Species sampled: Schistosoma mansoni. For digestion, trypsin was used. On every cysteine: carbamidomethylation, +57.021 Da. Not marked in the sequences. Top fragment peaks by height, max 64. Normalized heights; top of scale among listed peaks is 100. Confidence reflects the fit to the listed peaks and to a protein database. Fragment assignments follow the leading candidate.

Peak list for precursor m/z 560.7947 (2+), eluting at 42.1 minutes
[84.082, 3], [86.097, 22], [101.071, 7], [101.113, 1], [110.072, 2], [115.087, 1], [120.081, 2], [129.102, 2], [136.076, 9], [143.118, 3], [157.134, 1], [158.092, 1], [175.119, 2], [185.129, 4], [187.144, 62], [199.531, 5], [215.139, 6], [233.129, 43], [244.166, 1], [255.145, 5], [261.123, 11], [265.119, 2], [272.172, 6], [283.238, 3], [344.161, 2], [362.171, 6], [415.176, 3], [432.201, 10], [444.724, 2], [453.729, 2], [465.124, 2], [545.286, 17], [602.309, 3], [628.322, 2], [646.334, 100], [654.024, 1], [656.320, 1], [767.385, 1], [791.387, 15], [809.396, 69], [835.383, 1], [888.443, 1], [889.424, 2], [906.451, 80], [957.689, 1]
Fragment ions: Imm-L/I at 86.097; Imm-Y at 136.076; y1-17 at 158.092; y1 at 175.119; a2 at 187.144; b2 at 215.139; internal PY-28 at 233.129; y2-17 at 255.145; internal PY at 261.123; internal YT at 265.119; y2 at 272.172; internal PYT-18 at 344.161; internal PYT at 362.171; y3-17 at 415.176; y3 at 432.201; y7-18^2+ at 444.724; y7^2+ at 453.729; y4 at 545.286; y5-18 at 628.322; y5 at 646.334; y6-18 at 791.387; y6 at 809.396; y7-18 at 888.443; y7-17 at 889.424; y7 at 906.451
First choice: TIPYTICPR [0.99]
Chemical formula: C50H81N13O14S
Monoisotopic mass: 1119.5747 Da
Precursor mass error: +0.2 ppm
Intensity explained: 91%
Backbone bonds with an ion: 7 of 8
Protein match: UDP-glucose 4-epimerase (G4VEM1)
Organism: Schistosoma mansoni
Observed mass: 1119.575 Da